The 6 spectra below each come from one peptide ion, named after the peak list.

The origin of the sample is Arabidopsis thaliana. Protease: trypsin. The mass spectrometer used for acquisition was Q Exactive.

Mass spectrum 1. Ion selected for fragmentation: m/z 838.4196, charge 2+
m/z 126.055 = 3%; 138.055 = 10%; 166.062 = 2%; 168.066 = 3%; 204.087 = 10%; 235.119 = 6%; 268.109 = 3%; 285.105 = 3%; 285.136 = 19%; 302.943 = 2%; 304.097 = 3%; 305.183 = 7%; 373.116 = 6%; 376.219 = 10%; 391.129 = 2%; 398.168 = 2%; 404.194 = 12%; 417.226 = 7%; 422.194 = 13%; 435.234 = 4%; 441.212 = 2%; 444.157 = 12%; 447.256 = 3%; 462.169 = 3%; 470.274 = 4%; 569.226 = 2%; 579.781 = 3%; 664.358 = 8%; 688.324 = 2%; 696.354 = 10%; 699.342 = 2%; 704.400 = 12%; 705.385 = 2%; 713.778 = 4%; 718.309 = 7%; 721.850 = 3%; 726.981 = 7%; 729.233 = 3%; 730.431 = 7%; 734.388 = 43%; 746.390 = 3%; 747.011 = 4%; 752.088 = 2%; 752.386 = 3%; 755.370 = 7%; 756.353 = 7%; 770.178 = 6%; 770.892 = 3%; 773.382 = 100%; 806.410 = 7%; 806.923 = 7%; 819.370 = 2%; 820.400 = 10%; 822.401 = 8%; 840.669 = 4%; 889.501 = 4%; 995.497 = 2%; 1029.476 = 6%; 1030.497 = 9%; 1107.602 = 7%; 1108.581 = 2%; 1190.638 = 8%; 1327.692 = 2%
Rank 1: FHHM(ox)FAGKPHHVSK [0.90]
Elemental formula: C77H110N24O17S
Monoisotopic mass: 1674.8201 Da
Matched intensity: 17%
Stretches of unproven order: F1-H2, F5-A6, G7-H10, H11-V12, S13-K14
Peak annotations:
m/z 126.055 = 3% <?>; 138.055 = 10% <?>; 166.062 = 2% <?>; 168.066 = 3% <?>; 204.087 = 10% <?>; 235.119 = 6% <?>; 268.109 = 3% <?>; 285.105 = 3% <?>; 285.136 = 19% <b2>; 302.943 = 2% <?>; 304.097 = 3% <?>; 305.183 = 7% <?>; 373.116 = 6% <?>; 376.219 = 10% <?>; 391.129 = 2% <?>; 398.168 = 2% <?>; 404.194 = 12% <?>; 417.226 = 7% <?>; 422.194 = 13% <b3>; 435.234 = 4% <?>; 441.212 = 2% <?>; 444.157 = 12% <?>; 447.256 = 3% <?>; 462.169 = 3% <?>; 470.274 = 4% <y4>; 569.226 = 2% <b4>; 579.781 = 3% <?>; 664.358 = 8% <y12-CH4SO 2+>; 688.324 = 2% <?>; 696.354 = 10% <y12 2+>; 699.342 = 2% <?>; 704.400 = 12% <?>; 705.385 = 2% <?>; 713.778 = 4% <?>; 718.309 = 7% <?>; 721.850 = 3% <b12 2+>; 726.981 = 7% <?>; 729.233 = 3% <?>; 730.431 = 7% <?>; 734.388 = 43% <?>; 746.390 = 3% <?>; 747.011 = 4% <?>; 752.088 = 2% <?>; 752.386 = 3% <?>; 755.370 = 7% <?>; 756.353 = 7% <b13-H2O 2+>; 770.178 = 6% <?>; 770.892 = 3% <?>; 773.382 = 100% <?>; 806.410 = 7% <?>; 806.923 = 7% <?>; 819.370 = 2% <?>; 820.400 = 10% <?>; 822.401 = 8% <?>; 840.669 = 4% <?>; 889.501 = 4% <y8>; 995.497 = 2% <?>; 1029.476 = 6% <?>; 1030.497 = 9% <?>; 1107.602 = 7% <y10>; 1108.581 = 2% <?>; 1190.638 = 8% <y11-CH4SO>; 1327.692 = 2% <?>

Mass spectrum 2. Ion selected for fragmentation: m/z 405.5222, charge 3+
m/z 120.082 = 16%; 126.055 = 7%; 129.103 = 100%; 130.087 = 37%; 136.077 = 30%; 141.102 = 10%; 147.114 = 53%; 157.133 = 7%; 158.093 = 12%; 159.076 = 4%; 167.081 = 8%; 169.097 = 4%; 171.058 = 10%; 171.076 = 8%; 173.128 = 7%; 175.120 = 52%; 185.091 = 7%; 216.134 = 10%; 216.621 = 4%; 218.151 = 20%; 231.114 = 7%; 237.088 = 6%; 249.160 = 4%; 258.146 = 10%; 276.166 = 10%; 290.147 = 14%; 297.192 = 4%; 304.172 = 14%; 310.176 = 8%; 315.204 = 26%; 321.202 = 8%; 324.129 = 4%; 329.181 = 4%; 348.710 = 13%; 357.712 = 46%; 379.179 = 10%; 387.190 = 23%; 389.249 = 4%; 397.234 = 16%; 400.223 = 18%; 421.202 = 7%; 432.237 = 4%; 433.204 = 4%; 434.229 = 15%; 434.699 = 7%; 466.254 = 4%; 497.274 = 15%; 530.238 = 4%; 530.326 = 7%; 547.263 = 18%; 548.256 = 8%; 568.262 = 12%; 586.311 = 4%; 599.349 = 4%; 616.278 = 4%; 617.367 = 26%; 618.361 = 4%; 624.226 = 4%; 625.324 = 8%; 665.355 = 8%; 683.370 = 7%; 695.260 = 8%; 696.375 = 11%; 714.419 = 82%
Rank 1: RFQDSM(ox)SEAK [0.99]
Elemental formula: C49H79N15O19S
Monoisotopic mass: 1213.5397 Da
Matched intensity: 31%
From protein: Glycylpeptide N-tetradecanoyltransferase 1 (NMT1, Q9LTR9)
Protein's organism: Arabidopsis thaliana
Stretches of unproven order: R1-F2, S5-M6, S7-E8
Peak annotations:
m/z 120.082 = 16% <imm F>; 126.055 = 7% <?>; 129.103 = 100% <y1-H2O>; 130.087 = 37% <y1-NH3>; 136.077 = 30% <?>; 141.102 = 10% <?>; 147.114 = 53% <y1>; 157.133 = 7% <?>; 158.093 = 12% <?>; 159.076 = 4% <?>; 167.081 = 8% <?>; 169.097 = 4% <?>; 171.058 = 10% <?>; 171.076 = 8% <?>; 173.128 = 7% <?>; 175.120 = 52% <?>; 185.091 = 7% <?>; 216.134 = 10% <?>; 216.621 = 4% <b3 2+>; 218.151 = 20% <y2>; 231.114 = 7% <?>; 237.088 = 6% <?>; 249.160 = 4% <?>; 258.146 = 10% <?>; 276.166 = 10% <?>; 290.147 = 14% <?>; 297.192 = 4% <?>; 304.172 = 14% <b2>; 310.176 = 8% <?>; 315.204 = 26% <?>; 321.202 = 8% <?>; 324.129 = 4% <?>; 329.181 = 4% <y3-H2O>; 348.710 = 13% <?>; 357.712 = 46% <?>; 379.179 = 10% <?>; 387.190 = 23% <?>; 389.249 = 4% <?>; 397.234 = 16% <?>; 400.223 = 18% <?>; 421.202 = 7% <?>; 432.237 = 4% <b3>; 433.204 = 4% <?>; 434.229 = 15% <y4>; 434.699 = 7% <?>; 466.254 = 4% <?>; 497.274 = 15% <?>; 530.238 = 4% <b4-NH3>; 530.326 = 7% <?>; 547.263 = 18% <b4>; 548.256 = 8% <?>; 568.262 = 12% <?>; 586.311 = 4% <?>; 599.349 = 4% <?>; 616.278 = 4% <b5-H2O>; 617.367 = 26% <?>; 618.361 = 4% <?>; 624.226 = 4% <?>; 625.324 = 8% <?>; 665.355 = 8% <?>; 683.370 = 7% <?>; 695.260 = 8% <?>; 696.375 = 11% <?>; 714.419 = 82% <?>

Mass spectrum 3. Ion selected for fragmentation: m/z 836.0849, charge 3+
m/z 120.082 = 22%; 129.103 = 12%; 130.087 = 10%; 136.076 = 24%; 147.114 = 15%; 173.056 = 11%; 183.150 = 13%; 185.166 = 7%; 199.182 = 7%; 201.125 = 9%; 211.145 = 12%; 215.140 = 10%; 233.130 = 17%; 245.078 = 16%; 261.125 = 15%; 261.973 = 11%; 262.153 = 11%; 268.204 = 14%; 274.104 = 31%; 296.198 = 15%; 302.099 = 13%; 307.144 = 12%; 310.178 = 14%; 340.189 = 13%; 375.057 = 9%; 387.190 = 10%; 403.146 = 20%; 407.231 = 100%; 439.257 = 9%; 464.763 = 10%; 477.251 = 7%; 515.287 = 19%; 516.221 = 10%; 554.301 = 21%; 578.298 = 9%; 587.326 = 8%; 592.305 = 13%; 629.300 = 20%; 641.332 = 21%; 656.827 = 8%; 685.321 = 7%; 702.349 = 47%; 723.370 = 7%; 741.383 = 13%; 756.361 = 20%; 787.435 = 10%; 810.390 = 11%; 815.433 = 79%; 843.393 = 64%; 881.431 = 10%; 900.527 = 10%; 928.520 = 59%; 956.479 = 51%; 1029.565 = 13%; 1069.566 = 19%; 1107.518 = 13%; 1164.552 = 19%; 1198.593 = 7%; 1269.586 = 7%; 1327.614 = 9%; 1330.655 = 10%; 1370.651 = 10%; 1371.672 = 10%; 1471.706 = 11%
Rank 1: ALGDDIGVPIEVYGPEATMTGIC(cam)K [0.90]
Elemental formula: C109H176N26O37S2
Monoisotopic mass: 2505.2131 Da
Matched intensity: 15%
From protein: ATP-citrate synthase alpha chain protein 1 (ACLA-1, Q9SGY2)
Protein's organism: Arabidopsis thaliana
Stretches of unproven order: A1-V8, P9-V12, P15-E16, T18-M19, G21-I22
Peak annotations:
m/z 120.082 = 22% <?>; 129.103 = 12% <y1-H2O>; 130.087 = 10% <y1-NH3>; 136.076 = 24% <imm Y>; 147.114 = 15% <y1>; 173.056 = 11% <?>; 183.150 = 13% <?>; 185.166 = 7% <?>; 199.182 = 7% <?>; 201.125 = 9% <?>; 211.145 = 12% <?>; 215.140 = 10% <?>; 233.130 = 17% <?>; 245.078 = 16% <?>; 261.125 = 15% <?>; 261.973 = 11% <?>; 262.153 = 11% <?>; 268.204 = 14% <?>; 274.104 = 31% <?>; 296.198 = 15% <?>; 302.099 = 13% <?>; 307.144 = 12% <y2>; 310.178 = 14% <?>; 340.189 = 13% <?>; 375.057 = 9% <?>; 387.190 = 10% <?>; 403.146 = 20% <?>; 407.231 = 100% <?>; 439.257 = 9% <?>; 464.763 = 10% <?>; 477.251 = 7% <y4>; 515.287 = 19% <?>; 516.221 = 10% <?>; 554.301 = 21% <?>; 578.298 = 9% <y5>; 587.326 = 8% <?>; 592.305 = 13% <?>; 629.300 = 20% <?>; 641.332 = 21% <?>; 656.827 = 8% <?>; 685.321 = 7% <?>; 702.349 = 47% <?>; 723.370 = 7% <b8-H2O>; 741.383 = 13% <b8>; 756.361 = 20% <?>; 787.435 = 10% <?>; 810.390 = 11% <y7>; 815.433 = 79% <?>; 843.393 = 64% <?>; 881.431 = 10% <y8>; 900.527 = 10% <?>; 928.520 = 59% <?>; 956.479 = 51% <?>; 1029.565 = 13% <?>; 1069.566 = 19% <?>; 1107.518 = 13% <y10>; 1164.552 = 19% <y11>; 1198.593 = 7% <?>; 1269.586 = 7% <?>; 1327.614 = 9% <y12>; 1330.655 = 10% <?>; 1370.651 = 10% <?>; 1371.672 = 10% <?>; 1471.706 = 11% <?>

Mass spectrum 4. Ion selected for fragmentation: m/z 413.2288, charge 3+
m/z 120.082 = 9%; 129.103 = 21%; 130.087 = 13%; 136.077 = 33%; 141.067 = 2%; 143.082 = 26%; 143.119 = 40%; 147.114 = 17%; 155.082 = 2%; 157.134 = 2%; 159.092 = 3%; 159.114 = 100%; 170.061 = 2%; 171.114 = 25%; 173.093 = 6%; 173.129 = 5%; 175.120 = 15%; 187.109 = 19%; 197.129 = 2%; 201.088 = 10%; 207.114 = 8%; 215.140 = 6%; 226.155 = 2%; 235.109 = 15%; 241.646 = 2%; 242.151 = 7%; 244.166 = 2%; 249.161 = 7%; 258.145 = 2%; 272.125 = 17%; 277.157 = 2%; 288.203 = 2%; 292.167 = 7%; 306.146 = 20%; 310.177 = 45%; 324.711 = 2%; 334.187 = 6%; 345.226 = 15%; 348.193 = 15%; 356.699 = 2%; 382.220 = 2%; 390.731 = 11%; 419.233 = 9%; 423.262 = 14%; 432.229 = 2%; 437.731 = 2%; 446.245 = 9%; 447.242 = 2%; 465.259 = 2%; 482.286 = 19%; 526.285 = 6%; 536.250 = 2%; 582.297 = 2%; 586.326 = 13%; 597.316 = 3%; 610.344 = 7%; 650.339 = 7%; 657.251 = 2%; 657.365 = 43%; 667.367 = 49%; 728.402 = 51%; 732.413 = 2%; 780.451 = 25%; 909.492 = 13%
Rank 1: SVAAELGQHGIR [0.99]
Elemental formula: C52H88N18O17
Monoisotopic mass: 1236.6575 Da
Matched intensity: 40%
Stretches of unproven order: S1-V2
Peak annotations:
m/z 120.082 = 9% <?>; 129.103 = 21% <?>; 130.087 = 13% <?>; 136.077 = 33% <?>; 141.067 = 2% <?>; 143.082 = 26% <?>; 143.119 = 40% <?>; 147.114 = 17% <?>; 155.082 = 2% <?>; 157.134 = 2% <?>; 159.092 = 3% <?>; 159.114 = 100% <a2>; 170.061 = 2% <?>; 171.114 = 25% <?>; 173.093 = 6% <?>; 173.129 = 5% <?>; 175.120 = 15% <y1>; 187.109 = 19% <b2>; 197.129 = 2% <?>; 201.088 = 10% <?>; 207.114 = 8% <?>; 215.140 = 6% <?>; 226.155 = 2% <?>; 235.109 = 15% <?>; 241.646 = 2% <y4 2+>; 242.151 = 7% <internal VAA>; 244.166 = 2% <?>; 249.161 = 7% <?>; 258.145 = 2% <b3>; 272.125 = 17% <internal AAE>; 277.157 = 2% <?>; 288.203 = 2% <y2>; 292.167 = 7% <?>; 306.146 = 20% <?>; 310.177 = 45% <?>; 324.711 = 2% <?>; 334.187 = 6% <y6 2+>; 345.226 = 15% <y3>; 348.193 = 15% <?>; 356.699 = 2% <?>; 382.220 = 2% <y7-NH3 2+>; 390.731 = 11% <y7 2+>; 419.233 = 9% <?>; 423.262 = 14% <?>; 432.229 = 2% <?>; 437.731 = 2% <?>; 446.245 = 9% <y8-H2O 2+>; 447.242 = 2% <?>; 465.259 = 2% <y4-NH3>; 482.286 = 19% <y4>; 526.285 = 6% <y10 2+>; 536.250 = 2% <?>; 582.297 = 2% <?>; 586.326 = 13% <?>; 597.316 = 3% <?>; 610.344 = 7% <y5>; 650.339 = 7% <y6-NH3>; 657.251 = 2% <?>; 657.365 = 43% <?>; 667.367 = 49% <y6>; 728.402 = 51% <?>; 732.413 = 2% <?>; 780.451 = 25% <y7>; 909.492 = 13% <y8>

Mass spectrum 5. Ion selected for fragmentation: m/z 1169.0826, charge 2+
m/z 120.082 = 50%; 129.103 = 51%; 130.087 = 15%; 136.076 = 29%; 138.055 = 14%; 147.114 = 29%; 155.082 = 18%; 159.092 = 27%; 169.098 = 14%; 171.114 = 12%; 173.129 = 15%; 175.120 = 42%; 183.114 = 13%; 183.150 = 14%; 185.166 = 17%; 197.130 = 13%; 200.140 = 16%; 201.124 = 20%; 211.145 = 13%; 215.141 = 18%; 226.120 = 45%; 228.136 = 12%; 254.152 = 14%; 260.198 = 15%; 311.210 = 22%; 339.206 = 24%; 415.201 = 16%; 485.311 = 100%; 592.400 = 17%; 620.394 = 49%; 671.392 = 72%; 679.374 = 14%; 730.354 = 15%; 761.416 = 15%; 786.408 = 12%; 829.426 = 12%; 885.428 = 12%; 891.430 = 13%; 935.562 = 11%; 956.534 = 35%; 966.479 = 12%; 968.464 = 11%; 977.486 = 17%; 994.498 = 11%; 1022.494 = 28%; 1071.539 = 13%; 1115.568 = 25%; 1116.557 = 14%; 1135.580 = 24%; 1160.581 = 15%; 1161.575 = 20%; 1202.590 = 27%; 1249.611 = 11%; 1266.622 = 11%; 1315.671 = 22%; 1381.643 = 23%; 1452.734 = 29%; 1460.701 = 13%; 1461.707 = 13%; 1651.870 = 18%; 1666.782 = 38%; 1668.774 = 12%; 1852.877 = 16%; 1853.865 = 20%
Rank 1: VGLDTAEAQHLMDGLDWPGAIK [0.90]
Elemental formula: C103H161N27O33S
Monoisotopic mass: 2336.1471 Da
Matched intensity: 56%
Stretches of unproven order: V1-Q9, G14-L15, P18-A20
Peak annotations:
m/z 120.082 = 50% <?>; 129.103 = 51% <a2>; 130.087 = 15% <y1-NH3>; 136.076 = 29% <?>; 138.055 = 14% <?>; 147.114 = 29% <y1>; 155.082 = 18% <internal PG>; 159.092 = 27% <imm W>; 169.098 = 14% <?>; 171.114 = 12% <internal GL>; 173.129 = 15% <?>; 175.120 = 42% <?>; 183.114 = 13% <?>; 183.150 = 14% <?>; 185.166 = 17% <?>; 197.130 = 13% <?>; 200.140 = 16% <?>; 201.124 = 20% <?>; 211.145 = 13% <?>; 215.141 = 18% <?>; 226.120 = 45% <internal PGA>; 228.136 = 12% <?>; 254.152 = 14% <?>; 260.198 = 15% <y2>; 311.210 = 22% <?>; 339.206 = 24% <internal PGAI>; 415.201 = 16% <internal LDW>; 485.311 = 100% <y5>; 592.400 = 17% <?>; 620.394 = 49% <?>; 671.392 = 72% <y6>; 679.374 = 14% <?>; 730.354 = 15% <?>; 761.416 = 15% <?>; 786.408 = 12% <y7>; 829.426 = 12% <?>; 885.428 = 12% <b9>; 891.430 = 13% <?>; 935.562 = 11% <?>; 956.534 = 35% <y9>; 966.479 = 12% <?>; 968.464 = 11% <y18-NH3 2+>; 977.486 = 17% <?>; 994.498 = 11% <a10>; 1022.494 = 28% <b10>; 1071.539 = 13% <y10>; 1115.568 = 25% <?>; 1116.557 = 14% <?>; 1135.580 = 24% <b11>; 1160.581 = 15% <p-NH3 2+>; 1161.575 = 20% <?>; 1202.590 = 27% <y11>; 1249.611 = 11% <b12-NH3>; 1266.622 = 11% <b12>; 1315.671 = 22% <y12>; 1381.643 = 23% <b13>; 1452.734 = 29% <y13>; 1460.701 = 13% <?>; 1461.707 = 13% <?>; 1651.870 = 18% <?>; 1666.782 = 38% <b16>; 1668.774 = 12% <?>; 1852.877 = 16% <b17>; 1853.865 = 20% <b17 13C>

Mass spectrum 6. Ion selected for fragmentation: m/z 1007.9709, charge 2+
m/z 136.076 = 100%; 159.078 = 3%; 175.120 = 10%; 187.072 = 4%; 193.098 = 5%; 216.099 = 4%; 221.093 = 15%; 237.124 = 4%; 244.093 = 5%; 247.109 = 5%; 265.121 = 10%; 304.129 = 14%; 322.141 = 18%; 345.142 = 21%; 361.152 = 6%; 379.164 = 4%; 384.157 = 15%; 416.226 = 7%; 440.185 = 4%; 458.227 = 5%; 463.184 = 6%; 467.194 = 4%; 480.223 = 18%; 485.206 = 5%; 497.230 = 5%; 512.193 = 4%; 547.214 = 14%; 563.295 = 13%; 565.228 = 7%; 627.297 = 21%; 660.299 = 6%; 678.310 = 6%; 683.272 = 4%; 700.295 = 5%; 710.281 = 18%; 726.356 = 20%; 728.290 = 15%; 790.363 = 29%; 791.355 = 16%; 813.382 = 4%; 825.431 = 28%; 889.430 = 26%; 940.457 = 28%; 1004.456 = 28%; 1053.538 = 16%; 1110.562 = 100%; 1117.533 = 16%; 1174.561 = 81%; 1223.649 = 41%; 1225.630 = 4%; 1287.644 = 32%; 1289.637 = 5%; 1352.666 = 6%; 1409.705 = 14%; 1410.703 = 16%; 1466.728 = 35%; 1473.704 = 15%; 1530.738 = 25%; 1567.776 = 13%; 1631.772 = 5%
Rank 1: YGYTGGEIGLDVYFSM(ox)AR [0.99]
Elemental formula: C91H131N21O29S
Monoisotopic mass: 2013.9142 Da
Matched intensity: 90%
Stretches of unproven order: Y1-G2, G6-E7, S15-A17
Peak annotations:
m/z 136.076 = 100% <imm Y>; 159.078 = 3% <internal TG>; 175.120 = 10% <y1>; 187.072 = 4% <internal GE>; 193.098 = 5% <a2>; 216.099 = 4% <internal TGG>; 221.093 = 15% <b2>; 237.124 = 4% <internal YT-CO>; 244.093 = 5% <internal GGE>; 247.109 = 5% <internal YT-H2O>; 265.121 = 10% <internal YT>; 304.129 = 14% <internal GYT-H2O>; 322.141 = 18% <internal GYT>; 345.142 = 21% <internal TGGE>; 361.152 = 6% <?>; 379.164 = 4% <internal GYTG>; 384.157 = 15% <b3>; 416.226 = 7% <y4-CH4SO>; 440.185 = 4% <?>; 458.227 = 5% <?>; 463.184 = 6% <?>; 467.194 = 4% <b4-H2O>; 480.223 = 18% <y4>; 485.206 = 5% <b4>; 497.230 = 5% <?>; 512.193 = 4% <?>; 547.214 = 14% <?>; 563.295 = 13% <y5-CH4SO>; 565.228 = 7% <?>; 627.297 = 21% <y5>; 660.299 = 6% <?>; 678.310 = 6% <?>; 683.272 = 4% <?>; 700.295 = 5% <a7>; 710.281 = 18% <b7-H2O>; 726.356 = 20% <y6-CH4SO>; 728.290 = 15% <b7>; 790.363 = 29% <y6>; 791.355 = 16% <?>; 813.382 = 4% <?>; 825.431 = 28% <y7-CH4SO>; 889.430 = 26% <y7>; 940.457 = 28% <y8-CH4SO>; 1004.456 = 28% <y8>; 1053.538 = 16% <y9-CH4SO>; 1110.562 = 100% <y10-CH4SO>; 1117.533 = 16% <y9>; 1174.561 = 81% <y10>; 1223.649 = 41% <y11-CH4SO>; 1225.630 = 4% <?>; 1287.644 = 32% <y11>; 1289.637 = 5% <?>; 1352.666 = 6% <?>; 1409.705 = 14% <y13-CH4SO>; 1410.703 = 16% <y13-CH4SO 13C>; 1466.728 = 35% <y14-CH4SO>; 1473.704 = 15% <y13>; 1530.738 = 25% <y14>; 1567.776 = 13% <y15-CH4SO>; 1631.772 = 5% <y15>